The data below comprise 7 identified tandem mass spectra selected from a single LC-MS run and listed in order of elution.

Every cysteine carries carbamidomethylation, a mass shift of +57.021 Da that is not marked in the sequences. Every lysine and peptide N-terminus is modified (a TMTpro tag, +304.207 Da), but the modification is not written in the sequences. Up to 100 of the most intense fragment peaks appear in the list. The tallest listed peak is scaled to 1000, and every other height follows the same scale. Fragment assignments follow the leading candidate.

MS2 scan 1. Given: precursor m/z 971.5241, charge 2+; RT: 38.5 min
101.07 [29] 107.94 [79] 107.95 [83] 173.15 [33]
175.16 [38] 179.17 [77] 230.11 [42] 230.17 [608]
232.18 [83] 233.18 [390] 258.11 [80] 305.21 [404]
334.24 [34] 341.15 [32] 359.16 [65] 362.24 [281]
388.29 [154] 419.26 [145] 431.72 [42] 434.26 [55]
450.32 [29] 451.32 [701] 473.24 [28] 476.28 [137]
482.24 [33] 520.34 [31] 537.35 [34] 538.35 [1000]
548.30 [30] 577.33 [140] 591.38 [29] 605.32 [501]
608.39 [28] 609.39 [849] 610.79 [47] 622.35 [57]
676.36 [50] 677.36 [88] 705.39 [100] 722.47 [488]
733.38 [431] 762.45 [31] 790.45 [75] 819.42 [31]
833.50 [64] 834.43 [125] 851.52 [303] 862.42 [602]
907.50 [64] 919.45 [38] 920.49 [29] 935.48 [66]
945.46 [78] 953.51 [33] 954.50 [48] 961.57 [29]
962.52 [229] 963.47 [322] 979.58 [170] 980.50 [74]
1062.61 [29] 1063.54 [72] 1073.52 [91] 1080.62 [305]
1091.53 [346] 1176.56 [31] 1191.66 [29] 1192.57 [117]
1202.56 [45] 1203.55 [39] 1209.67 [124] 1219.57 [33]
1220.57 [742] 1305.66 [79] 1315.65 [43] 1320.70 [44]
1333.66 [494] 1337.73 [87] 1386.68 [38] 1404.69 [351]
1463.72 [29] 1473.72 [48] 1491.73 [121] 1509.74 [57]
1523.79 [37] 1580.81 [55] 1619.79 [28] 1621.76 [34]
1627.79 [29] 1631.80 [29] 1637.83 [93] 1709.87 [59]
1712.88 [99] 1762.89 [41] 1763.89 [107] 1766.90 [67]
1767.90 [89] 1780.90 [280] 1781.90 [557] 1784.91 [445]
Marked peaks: 538.35 = y2; 609.39 = y3; 1220.57 = b9; 451.32 = y1; 862.42 = b6; 605.32 = b4; 1333.66 = b10; 722.47 = y4; 733.38 = b5; 305.21 = cleaved tag; 1404.69 = b11; 1091.53 = b8; 963.47 = b7; 1080.62 = y7; 851.52 = y5; 362.24 = b1; 962.52 = p-H2O^2; 979.58 = y6; 419.26 = b2; 577.33 = a4; 476.28 = b3; 834.43 = a6; 1209.67 = y8; 1491.73 = b12; 1192.57 = a9; 705.39 = a5; 1073.52 = b8-H2O; 1337.73 = y9; 258.11 = int(EQ); 1305.66 = a10; 945.46 = b7-H2O; 1063.54 = a8; 935.48 = a7; 359.16 = int(QET); 833.50 = y5-H2O; 1580.81 = y12; 1473.72 = b12-H2O; 1202.56 = b9-H2O; 1320.70 = y9-NH3; 1315.65 = b10-H2O; 230.11 = int(TQ); 1203.55 = b9-NH3; 1386.68 = b11-H2O; 1523.79 = y11; 334.24 = a1; 341.15 = int(QET-H2O); 520.34 = y2-H2O; 1463.72 = a12; 1062.61 = y7-H2O; 1191.66 = y8-H2O; 961.57 = y6-H2O; 101.07 = Imm-Q; 591.38 = y3-H2O
Putative peptide: GGGEQETQELASK
Probability: 99%
Other candidates: nothing close
Molecular formula: C69[13C]14H138N18[15N]4O30 | Calculated monoisotopic mass: 1941.0300 Da | Cleavages seen: 12 of 12 | Measured neutral mass: 1941.034 Da

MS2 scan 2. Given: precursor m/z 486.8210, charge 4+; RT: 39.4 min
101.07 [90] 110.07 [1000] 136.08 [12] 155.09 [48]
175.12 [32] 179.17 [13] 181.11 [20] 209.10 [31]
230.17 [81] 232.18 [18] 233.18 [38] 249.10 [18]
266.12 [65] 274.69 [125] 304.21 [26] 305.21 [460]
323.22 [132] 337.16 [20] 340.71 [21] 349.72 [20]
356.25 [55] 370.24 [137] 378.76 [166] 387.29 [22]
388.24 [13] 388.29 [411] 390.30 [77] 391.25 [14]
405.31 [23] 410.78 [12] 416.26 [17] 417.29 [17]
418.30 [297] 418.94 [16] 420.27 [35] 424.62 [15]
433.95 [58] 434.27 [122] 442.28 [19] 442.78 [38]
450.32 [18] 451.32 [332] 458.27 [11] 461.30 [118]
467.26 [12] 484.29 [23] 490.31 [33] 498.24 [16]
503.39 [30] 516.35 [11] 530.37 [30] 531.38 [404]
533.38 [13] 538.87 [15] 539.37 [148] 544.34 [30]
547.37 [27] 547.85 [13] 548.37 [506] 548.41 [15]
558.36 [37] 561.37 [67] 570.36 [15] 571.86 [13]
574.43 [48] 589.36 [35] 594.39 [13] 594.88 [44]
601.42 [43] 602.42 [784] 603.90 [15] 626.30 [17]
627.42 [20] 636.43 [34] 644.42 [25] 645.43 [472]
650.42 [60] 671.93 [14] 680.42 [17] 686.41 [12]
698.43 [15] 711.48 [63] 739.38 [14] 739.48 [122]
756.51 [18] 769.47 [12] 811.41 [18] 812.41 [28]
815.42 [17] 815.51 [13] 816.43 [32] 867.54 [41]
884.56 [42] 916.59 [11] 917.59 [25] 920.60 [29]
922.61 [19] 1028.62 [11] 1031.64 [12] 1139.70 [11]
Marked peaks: 110.07 = Imm-H; 602.42 = b3; 548.37 = y2; 645.43 = y3; 305.21 = cleaved tag; 531.38 = b2; 451.32 = y1; 418.30 = b1; 539.37 = y4^2; 370.24 = b4^2; 323.22 = y3^2; 274.69 = y2^2; 739.48 = b4; 434.27 = b5^2; 101.07 = Imm-Q; 390.30 = a1; 561.37 = int(QK); 266.12 = int(HQ); 711.48 = a4; 650.42 = b6^2; 433.95 = b6^3; 574.43 = a3; 594.88 = y5-NH3^2; 867.54 = b5; 209.10 = int(AH); 503.39 = a2; 530.37 = y2-H2O; 337.16 = int(AHQ); 181.11 = int(AH-CO); 627.42 = y3-H2O; 698.43 = int(HQK); 671.93 = y6^2; 533.38 = int(QK-CO); 769.47 = int(AHQK)
Putative peptide: LLAHQKPPK
Probability: 99%
Other candidates: nothing close
Molecular formula: C72[13C]21H157N17[15N]6O20 | Calculated monoisotopic mass: 1943.2502 Da | Cleavages seen: 8 of 8 | Measured neutral mass: 1943.255 Da

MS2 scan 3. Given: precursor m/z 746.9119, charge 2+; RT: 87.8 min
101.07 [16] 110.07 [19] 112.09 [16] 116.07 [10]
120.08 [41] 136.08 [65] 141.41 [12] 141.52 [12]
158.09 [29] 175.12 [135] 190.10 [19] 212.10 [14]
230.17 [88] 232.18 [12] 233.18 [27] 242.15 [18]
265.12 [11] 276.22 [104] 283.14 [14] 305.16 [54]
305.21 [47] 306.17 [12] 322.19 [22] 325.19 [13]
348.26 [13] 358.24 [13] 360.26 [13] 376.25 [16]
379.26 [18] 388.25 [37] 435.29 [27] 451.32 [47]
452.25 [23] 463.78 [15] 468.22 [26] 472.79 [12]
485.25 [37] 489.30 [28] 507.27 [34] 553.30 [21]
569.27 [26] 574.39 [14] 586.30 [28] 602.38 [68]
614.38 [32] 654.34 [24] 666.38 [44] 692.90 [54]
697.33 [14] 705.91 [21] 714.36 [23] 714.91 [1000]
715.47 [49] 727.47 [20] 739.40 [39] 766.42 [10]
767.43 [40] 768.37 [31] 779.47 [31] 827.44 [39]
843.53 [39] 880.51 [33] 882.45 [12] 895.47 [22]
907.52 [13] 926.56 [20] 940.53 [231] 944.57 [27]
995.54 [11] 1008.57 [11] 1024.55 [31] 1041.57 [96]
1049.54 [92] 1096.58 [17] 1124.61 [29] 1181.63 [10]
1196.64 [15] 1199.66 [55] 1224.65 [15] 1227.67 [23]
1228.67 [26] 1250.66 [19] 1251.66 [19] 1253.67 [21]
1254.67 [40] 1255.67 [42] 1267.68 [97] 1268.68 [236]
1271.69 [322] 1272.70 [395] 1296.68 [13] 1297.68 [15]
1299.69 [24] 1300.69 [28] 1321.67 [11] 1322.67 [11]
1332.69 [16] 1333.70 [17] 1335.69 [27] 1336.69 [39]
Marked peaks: 714.91 = p-CH4SO^2; 940.53 = y7; 175.12 = y1; 1041.57 = y8; 602.38 = b3-CH4SO; 136.08 = Imm-Y; 305.16 = y2-NH3; 715.47 = b4-CH4SO; 305.21 = cleaved tag; 666.38 = b3; 120.08 = Imm-F; 843.53 = b5-CH4SO; 827.44 = y6; 485.25 = y3; 779.47 = b4; 1024.55 = y8-NH3; 158.09 = y1-NH3; 1300.69 = b8-H2O; 586.30 = y4; 489.30 = b2-CH4SO; 944.57 = b6-CH4SO; 569.27 = y4-NH3; 468.22 = y3-NH3; 714.36 = y5; 452.25 = b1; 322.19 = y2; 553.30 = b2; 101.07 = Imm-Q; 112.09 = Imm-R-NH3; 697.33 = y5-NH3; 907.52 = b5; 1008.57 = b6
Putative peptide: M[Oxidation]TILQTYFR
Probability: 99%
Other candidates: nothing close
Molecular formula: C62[13C]7H110N14[15N]2O18S | Calculated monoisotopic mass: 1491.8080 Da | Cleavages seen: 8 of 8 | Measured neutral mass: 1491.809 Da

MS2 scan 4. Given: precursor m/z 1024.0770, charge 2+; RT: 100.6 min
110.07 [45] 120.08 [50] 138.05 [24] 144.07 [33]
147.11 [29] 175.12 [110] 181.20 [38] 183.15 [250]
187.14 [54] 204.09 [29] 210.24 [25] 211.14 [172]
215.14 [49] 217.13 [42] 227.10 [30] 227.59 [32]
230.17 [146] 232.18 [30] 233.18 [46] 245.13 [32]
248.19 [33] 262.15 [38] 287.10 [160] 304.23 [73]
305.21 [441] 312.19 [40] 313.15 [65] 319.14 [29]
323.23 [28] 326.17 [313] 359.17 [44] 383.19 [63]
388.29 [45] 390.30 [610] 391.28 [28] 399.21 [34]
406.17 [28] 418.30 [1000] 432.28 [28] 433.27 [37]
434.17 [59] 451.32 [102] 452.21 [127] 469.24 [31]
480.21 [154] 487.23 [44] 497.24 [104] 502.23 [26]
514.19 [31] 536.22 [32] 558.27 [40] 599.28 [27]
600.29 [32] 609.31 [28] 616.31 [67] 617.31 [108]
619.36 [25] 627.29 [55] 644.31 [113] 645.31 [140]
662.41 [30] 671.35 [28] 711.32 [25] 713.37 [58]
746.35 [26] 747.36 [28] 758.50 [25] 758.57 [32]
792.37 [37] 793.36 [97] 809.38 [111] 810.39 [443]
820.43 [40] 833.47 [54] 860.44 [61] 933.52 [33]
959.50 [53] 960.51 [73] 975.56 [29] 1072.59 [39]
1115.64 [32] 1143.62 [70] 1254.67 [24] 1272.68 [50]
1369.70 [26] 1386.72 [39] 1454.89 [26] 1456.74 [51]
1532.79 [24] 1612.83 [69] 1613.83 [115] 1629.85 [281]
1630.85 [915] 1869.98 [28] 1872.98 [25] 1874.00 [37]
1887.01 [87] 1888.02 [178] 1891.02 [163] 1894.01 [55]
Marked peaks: 418.30 = b1; 390.30 = a1; 305.21 = cleaved tag; 1629.85 = y14; 1613.83 = y14-NH3 iso1; 175.12 = y1; 1143.62 = y10; 1612.83 = y14-NH3; 860.44 = y7; 713.37 = y6; 959.50 = y8; 120.08 = Imm-F; 110.07 = Imm-H; 359.17 = int(PFN); 487.23 = int(PFNQ); 558.27 = int(PFNQA); 1072.59 = y9; 262.15 = y2; 399.21 = y3; 245.13 = y2-NH3; 662.41 = b3; 975.56 = b6; 609.31 = y5-NH3; 671.35 = int(PFNQAL); 1532.79 = y13; 1254.67 = y11-NH3
Putative peptide: IPFNQALVFSNLHSR
Probability: 99%
Other candidates: nothing close
Molecular formula: C88[13C]7H148N24[15N]2O24 | Calculated monoisotopic mass: 2046.1335 Da | Cleavages seen: 11 of 14 | Measured neutral mass: 2046.139 Da

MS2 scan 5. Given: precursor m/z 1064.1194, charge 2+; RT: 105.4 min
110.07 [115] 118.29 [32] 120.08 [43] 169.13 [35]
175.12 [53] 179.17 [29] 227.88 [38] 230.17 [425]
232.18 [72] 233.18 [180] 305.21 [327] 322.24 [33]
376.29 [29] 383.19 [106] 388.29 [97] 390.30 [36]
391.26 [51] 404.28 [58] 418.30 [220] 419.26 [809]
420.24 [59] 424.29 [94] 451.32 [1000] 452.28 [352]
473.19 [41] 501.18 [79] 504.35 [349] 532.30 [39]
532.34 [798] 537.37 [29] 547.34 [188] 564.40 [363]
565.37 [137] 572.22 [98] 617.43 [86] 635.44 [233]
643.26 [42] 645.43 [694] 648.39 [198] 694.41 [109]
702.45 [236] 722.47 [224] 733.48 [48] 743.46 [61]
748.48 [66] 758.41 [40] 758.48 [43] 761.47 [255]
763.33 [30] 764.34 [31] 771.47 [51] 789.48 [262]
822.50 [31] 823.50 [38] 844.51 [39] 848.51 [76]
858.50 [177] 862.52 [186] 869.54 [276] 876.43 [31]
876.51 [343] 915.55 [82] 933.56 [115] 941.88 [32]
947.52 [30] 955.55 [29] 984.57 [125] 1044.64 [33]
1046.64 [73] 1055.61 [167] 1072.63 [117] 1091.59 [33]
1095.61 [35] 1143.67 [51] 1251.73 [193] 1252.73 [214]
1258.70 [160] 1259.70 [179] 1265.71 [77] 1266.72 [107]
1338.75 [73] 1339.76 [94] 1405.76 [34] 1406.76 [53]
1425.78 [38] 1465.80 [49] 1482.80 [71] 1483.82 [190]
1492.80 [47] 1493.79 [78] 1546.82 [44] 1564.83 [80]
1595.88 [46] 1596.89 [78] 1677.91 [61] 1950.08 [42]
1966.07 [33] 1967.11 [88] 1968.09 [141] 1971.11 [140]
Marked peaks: 451.32 = y1; 419.26 = b1; 532.34 = b2; 645.43 = b3; 564.40 = y2; 504.35 = a2; 876.51 = b6; 305.21 = cleaved tag; 869.54 = y5; 789.48 = b5; 702.45 = b4; 635.44 = y3; 722.47 = y4; 1252.73 = y9 iso1; 1251.73 = y9; 1259.70 = b10 iso1; 858.50 = b6-H2O; 1055.61 = y7; 1258.70 = b10; 984.57 = y6; 1072.63 = b8; 383.19 = int(PVAD); 1339.76 = y10 iso1; 617.43 = a3; 1493.79 = b12 iso1; 848.51 = a6; 1338.75 = y10; 1482.80 = y12; 1406.76 = b11 iso1; 391.26 = a1; 771.47 = b5-H2O; 1143.67 = b9; 1492.80 = b12; 1546.82 = b13-NH3; 120.08 = Imm-F; 1425.78 = y11; 1405.76 = b11; 1044.64 = a8; 955.55 = b7-H2O
Putative peptide: NIIGSSPVADFSAIK
Probability: 99%
Other candidates: nothing close
Molecular formula: C84[13C]14H161N19[15N]4O28 | Calculated monoisotopic mass: 2126.2233 Da | Cleavages seen: 13 of 14 | Measured neutral mass: 2126.224 Da

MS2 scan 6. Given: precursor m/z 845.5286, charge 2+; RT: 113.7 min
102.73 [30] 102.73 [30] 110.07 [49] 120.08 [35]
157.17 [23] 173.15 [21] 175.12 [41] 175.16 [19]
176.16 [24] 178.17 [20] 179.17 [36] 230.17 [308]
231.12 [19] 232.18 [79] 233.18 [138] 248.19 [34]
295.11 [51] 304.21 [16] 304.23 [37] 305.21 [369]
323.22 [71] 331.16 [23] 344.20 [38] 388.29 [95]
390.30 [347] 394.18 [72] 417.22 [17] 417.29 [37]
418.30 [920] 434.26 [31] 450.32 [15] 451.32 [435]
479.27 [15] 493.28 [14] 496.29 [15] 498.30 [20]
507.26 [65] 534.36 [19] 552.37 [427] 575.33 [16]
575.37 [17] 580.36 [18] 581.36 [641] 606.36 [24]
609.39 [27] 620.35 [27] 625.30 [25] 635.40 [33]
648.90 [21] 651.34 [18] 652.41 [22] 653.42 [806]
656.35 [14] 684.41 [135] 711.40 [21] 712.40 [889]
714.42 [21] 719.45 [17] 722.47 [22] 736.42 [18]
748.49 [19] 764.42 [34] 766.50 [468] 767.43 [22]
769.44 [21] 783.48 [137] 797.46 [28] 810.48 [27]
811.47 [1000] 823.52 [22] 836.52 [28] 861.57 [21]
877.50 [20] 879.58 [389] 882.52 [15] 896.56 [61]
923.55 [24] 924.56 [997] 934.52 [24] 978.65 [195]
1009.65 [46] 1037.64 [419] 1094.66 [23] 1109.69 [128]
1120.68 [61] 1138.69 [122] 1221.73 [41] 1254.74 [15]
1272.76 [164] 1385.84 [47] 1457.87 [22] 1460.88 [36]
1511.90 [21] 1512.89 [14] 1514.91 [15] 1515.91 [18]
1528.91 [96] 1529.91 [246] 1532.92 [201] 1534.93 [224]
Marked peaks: 811.47 = b4; 924.56 = b5; 418.30 = b1; 712.40 = b3; 653.42 = y3; 581.36 = b2; 766.50 = y4; 451.32 = y1; 552.37 = y2; 1037.64 = b6; 879.58 = y5; 305.21 = cleaved tag; 390.30 = a1; 978.65 = y6; 1272.76 = y8; 783.48 = a4; 684.41 = a3; 1109.69 = y7; 1138.69 = b7; 394.18 = int(YMV); 507.26 = int(YMVL); 1120.68 = b7-H2O; 896.56 = a5; 295.11 = int(YM); 1009.65 = a6; 1221.73 = b8-H2O; 344.20 = int(MVL); 635.40 = y3-H2O; 836.52 = p-H2O^2; 861.57 = y5-H2O; 231.12 = int(MV); 748.49 = y4-H2O; 534.36 = y2-H2O; 1254.74 = y8-H2O
Putative peptide: LYMVLITTK
Probability: 99%
Other candidates: nothing close
Molecular formula: C67[13C]14H138N12[15N]4O19S | Calculated monoisotopic mass: 1689.0396 Da | Cleavages seen: 8 of 8 | Measured neutral mass: 1689.043 Da

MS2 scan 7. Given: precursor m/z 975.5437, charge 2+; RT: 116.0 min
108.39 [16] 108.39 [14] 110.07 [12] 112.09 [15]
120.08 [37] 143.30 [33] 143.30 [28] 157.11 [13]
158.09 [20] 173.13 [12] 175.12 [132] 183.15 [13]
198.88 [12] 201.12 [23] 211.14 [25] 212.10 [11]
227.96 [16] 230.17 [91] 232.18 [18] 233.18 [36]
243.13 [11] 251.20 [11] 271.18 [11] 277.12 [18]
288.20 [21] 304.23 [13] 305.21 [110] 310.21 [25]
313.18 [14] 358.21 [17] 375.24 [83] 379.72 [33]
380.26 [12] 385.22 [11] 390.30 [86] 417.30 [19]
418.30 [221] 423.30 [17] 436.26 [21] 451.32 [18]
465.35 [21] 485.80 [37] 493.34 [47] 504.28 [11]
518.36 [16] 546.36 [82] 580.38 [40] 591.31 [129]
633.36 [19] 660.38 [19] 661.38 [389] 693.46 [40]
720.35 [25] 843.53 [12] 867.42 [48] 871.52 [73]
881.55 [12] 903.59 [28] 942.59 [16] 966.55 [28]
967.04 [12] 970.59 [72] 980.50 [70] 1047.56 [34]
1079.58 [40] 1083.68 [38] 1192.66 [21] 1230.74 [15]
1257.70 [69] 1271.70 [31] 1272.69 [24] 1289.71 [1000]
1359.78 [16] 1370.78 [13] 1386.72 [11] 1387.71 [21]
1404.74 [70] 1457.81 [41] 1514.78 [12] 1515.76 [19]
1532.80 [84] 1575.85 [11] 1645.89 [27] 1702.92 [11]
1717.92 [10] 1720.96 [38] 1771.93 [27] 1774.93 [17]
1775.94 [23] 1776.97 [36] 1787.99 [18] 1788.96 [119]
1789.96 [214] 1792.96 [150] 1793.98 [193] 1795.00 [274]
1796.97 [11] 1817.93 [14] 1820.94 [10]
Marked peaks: 1289.71 = y11; 661.38 = b3; 418.30 = b1; 175.12 = y1; 591.31 = y5; 305.21 = cleaved tag; 390.30 = a1; 1532.80 = y13; 375.24 = y3; 546.36 = b2; 871.52 = b5; 970.59 = b6; 980.50 = y8; 1404.74 = y12; 867.42 = y7; 1079.58 = y9; 1083.68 = b7; 120.08 = Imm-F; 1271.70 = y11-H2O; 720.35 = y6; 310.21 = int(PLV); 211.14 = int(PL); 1272.69 = y11-NH3; 201.12 = int(SL); 1192.66 = y10; 1387.71 = y12-NH3; 288.20 = y2; 158.09 = y1-NH3; 1515.76 = y13-NH3; 277.12 = int(FE); 358.21 = y3-NH3; 423.30 = int(PLVL); 942.59 = a6; 518.36 = a2; 1359.78 = b9; 1230.74 = b8; 112.09 = Imm-R-NH3; 157.11 = y1-H2O; 183.15 = int(PL-CO); 967.04 = p-NH3^2; 1514.78 = y13-H2O; 843.53 = a5; 173.13 = int(SL-CO); 1386.72 = y12-H2O; 504.28 = y4; 1575.85 = b11; 271.18 = y2-NH3
Putative peptide: LQDPLVLFESESLR
Probability: 90%
Other candidates: nothing close
Molecular formula: C82[13C]7H145N19[15N]2O27 | Calculated monoisotopic mass: 1949.0794 Da | Cleavages seen: 13 of 13 | Measured neutral mass: 1949.073 Da

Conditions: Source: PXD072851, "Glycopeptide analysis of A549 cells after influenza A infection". Host proteins cross-linked to influenza A haemagglutinin were knocked down by siRNA in A549 cells, and the effect on the host proteome and on haemagglutinin glycosylation after infection was measured. Full proteome and glycopeptide-enriched samples were TMT-labelled, pooled and pre-fractionated before LC-MS/MS; these runs are full-proteome fractions of one TMT set. Sample details: organism: Homo sapiens; influenza A virus; strain: A549; material: cells; fraction: F14. The protein sample was treated with trypsin for digestion. Spectra were acquired by HCD fragmentation.